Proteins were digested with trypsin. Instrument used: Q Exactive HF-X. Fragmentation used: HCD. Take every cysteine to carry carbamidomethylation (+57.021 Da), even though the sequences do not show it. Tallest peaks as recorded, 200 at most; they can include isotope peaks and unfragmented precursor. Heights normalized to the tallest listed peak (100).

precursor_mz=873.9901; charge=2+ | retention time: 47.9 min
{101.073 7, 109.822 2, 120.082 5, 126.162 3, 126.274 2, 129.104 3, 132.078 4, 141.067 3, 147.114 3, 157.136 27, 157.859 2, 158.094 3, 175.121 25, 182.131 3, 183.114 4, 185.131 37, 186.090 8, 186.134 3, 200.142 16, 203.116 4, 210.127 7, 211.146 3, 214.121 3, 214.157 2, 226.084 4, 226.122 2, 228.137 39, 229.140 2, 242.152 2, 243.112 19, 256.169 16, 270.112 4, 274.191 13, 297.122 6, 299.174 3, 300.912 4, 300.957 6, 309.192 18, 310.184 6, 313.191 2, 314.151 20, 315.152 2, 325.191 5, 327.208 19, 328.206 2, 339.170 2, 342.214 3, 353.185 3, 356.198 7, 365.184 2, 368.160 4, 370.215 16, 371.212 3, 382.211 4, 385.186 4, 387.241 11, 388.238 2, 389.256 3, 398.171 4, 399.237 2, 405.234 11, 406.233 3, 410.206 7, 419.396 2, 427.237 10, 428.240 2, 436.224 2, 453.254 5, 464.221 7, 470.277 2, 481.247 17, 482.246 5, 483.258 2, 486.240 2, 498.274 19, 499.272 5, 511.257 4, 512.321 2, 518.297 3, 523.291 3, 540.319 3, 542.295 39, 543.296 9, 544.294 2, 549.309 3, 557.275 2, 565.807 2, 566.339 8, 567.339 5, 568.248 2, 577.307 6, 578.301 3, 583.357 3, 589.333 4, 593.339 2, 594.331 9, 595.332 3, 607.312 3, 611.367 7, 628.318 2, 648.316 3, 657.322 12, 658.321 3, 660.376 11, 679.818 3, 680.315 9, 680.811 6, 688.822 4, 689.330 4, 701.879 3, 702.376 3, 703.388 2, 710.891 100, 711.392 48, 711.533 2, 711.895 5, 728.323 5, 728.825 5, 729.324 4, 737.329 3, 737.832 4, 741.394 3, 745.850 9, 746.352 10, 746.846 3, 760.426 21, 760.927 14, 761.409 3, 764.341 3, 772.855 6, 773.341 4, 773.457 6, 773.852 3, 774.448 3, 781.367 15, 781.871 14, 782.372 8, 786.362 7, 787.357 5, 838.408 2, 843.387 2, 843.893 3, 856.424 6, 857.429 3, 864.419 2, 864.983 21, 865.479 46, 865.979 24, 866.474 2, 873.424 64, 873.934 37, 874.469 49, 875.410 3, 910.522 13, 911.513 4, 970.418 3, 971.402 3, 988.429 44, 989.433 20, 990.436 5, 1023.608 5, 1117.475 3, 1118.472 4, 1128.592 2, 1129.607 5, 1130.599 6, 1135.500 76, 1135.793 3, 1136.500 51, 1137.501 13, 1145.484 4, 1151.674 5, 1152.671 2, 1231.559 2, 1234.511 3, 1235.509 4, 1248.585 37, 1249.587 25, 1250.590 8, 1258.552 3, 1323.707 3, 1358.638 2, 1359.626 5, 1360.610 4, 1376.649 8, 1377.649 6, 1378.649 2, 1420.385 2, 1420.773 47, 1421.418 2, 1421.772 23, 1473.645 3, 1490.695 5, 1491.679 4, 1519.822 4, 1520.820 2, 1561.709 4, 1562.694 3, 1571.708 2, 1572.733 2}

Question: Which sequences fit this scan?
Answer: QVVPGDQLHLAAEITR
Estimated confidence: 0.99
Other contenders: -

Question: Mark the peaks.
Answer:
m/z 175.121: y1 +R
m/z 389.256: y3 +IT
m/z 518.297: y4 +E
m/z 589.333: y5 +A
m/z 660.376: y6 +A
m/z 773.457: y7 +L
m/z 910.522: y8 +H
m/z 1023.608: y9 +L
m/z 1151.674: y10 +Q
m/z 1420.773: y13 +PGD
m/z 710.891: y13²⁺
m/z 760.426: y14²⁺ +V
m/z 228.137: b2 +QV
m/z 327.208: b3 +V
m/z 158.094: y1-NH3
m/z 701.879: y13-H2O²⁺
m/z 702.376: y13-NH3²⁺
m/z 210.127: b2-H2O
m/z 310.184: b3-NH3
m/z 578.301: b6-H2O
m/z 101.073: a1
m/z 200.142: a2
m/z 864.983: precursor-H2O²⁺
m/z 865.479: precursor-NH3²⁺
m/z 270.112: internal PGD
m/z 398.171: internal PGDQ
m/z 511.257: internal PGDQL
m/z 648.316: internal PGDQLH
m/z 229.140: b2 M+1
m/z 711.392: y13²⁺ M+1
m/z 711.895: y13²⁺ M+2
m/z 760.927: y14²⁺ M+1
m/z 865.979: precursor-NH3²⁺ M+1
m/z 866.474: precursor-NH3²⁺ M+2
m/z 1152.671: y10 M+1
m/z 1421.772: y13 M+1
Probably mixed in: ALANQLFDSEDHMVR (2+), giving b2 185.131, b3 256.169, y2 274.191, b4 370.215, y3 405.234, b5 498.274, y4 542.295, y5 657.322, y6 786.362, y8 988.429, y9 1135.500, y10 1248.585, y11 1376.649, y12 1490.695